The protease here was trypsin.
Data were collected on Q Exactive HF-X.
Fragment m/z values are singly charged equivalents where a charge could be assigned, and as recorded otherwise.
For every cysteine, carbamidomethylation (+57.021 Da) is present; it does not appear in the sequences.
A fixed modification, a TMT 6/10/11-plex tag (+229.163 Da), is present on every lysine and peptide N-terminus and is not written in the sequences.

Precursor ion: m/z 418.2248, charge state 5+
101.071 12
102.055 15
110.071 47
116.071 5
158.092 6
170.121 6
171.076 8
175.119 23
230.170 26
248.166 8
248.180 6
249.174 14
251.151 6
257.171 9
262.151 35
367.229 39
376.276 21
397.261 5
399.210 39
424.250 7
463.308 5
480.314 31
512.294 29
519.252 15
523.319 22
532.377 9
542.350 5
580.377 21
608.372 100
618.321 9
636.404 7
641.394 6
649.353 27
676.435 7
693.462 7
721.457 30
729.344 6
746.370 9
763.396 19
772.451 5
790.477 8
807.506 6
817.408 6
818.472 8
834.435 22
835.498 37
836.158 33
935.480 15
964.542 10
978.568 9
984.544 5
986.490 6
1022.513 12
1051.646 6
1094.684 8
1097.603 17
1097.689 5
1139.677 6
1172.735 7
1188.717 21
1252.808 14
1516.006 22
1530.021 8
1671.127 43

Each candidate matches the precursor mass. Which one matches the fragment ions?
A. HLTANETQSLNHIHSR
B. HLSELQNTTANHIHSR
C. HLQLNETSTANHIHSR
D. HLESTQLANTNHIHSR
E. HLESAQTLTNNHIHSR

C = HLQLNETSTANHIHSR. Matched b and y ion counts: 8 for A, 10 for B, 15 for C, 8 for D and 8 for E.

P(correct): 0.99
Fragment annotation:
  101.071 imm. Q
  102.055 imm. E
  110.071 imm. H
  158.092 y1-NH3
  175.119 y1
  230.170 intact tag
  251.151 internal-HI
  262.151 y2
  367.229 b1
  399.210 y3
  480.314 b2
  512.294 y4
  580.377 a3
  608.372 b3
  649.353 y5
  693.462 a4
  721.457 b4
  746.370 y6-NH3
  763.396 y6
  807.506 a5
  817.408 y7-NH3
  818.472 b5-NH3
  834.435 y7
  835.498 b5
  935.480 y8
  964.542 b6
  1022.513 y9